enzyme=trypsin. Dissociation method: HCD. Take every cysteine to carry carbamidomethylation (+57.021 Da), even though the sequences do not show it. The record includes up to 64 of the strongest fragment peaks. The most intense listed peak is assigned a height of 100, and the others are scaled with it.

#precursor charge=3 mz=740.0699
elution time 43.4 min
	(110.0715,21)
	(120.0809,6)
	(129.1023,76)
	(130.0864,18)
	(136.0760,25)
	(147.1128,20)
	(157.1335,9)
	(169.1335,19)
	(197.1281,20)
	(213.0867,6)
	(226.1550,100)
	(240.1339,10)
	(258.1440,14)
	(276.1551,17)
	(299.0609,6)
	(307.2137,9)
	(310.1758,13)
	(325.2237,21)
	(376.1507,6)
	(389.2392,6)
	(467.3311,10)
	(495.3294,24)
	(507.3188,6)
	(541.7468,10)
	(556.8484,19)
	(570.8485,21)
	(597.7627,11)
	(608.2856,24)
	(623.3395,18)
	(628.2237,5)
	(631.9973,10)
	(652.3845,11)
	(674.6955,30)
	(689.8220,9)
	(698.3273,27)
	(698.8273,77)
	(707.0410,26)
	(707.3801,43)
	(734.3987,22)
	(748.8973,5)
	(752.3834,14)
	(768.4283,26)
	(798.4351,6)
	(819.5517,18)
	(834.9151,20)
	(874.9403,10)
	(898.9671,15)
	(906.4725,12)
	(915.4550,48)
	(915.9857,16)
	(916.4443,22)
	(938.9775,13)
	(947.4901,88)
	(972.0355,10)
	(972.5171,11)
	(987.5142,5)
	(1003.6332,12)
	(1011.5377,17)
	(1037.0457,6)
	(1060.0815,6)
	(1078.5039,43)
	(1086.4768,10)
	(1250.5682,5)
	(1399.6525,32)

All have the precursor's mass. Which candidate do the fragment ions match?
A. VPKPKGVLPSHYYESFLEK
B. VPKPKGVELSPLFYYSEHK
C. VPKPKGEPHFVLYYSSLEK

Answer: A
b and y ions matched: 21 for A, 8 for B and 11 for C.

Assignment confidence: 0.99
Marked peaks: 147.1128: y1, 276.1551: y2, 389.2392: y3, 623.3395: y5, 752.3834: y6, 915.4550: y7, 1078.5039: y8, 608.2856: y9^2, 1399.6525: y11, 834.9151: y14^2, 898.9671: y15^2, 947.4901: y16^2, 631.9973: y16^3, 1011.5377: y17^2, 674.6955: y17^3, 707.0410: y18^3, 197.1281: b2, 325.2237: b3, 819.5517: b8, 1003.6332: b10, 570.8485: b11^2, 652.3845: b12^2, 798.4351: b14^2, 972.0355: b17^2, 129.1023: y1-H2O, 130.0864: y1-NH3, 258.1440: y2-H2O, 938.9775: y16-NH3^2, 307.2137: b3-H2O, 906.4725: b16-H2O^2, 169.1335: a2, 734.3987: prec-NH3^3, 226.1550: int(PK), 495.3294: int(PKGVL), 110.0715: imm. H, 120.0809: imm. F, 136.0760: imm. Y, 707.3801: y18^3+i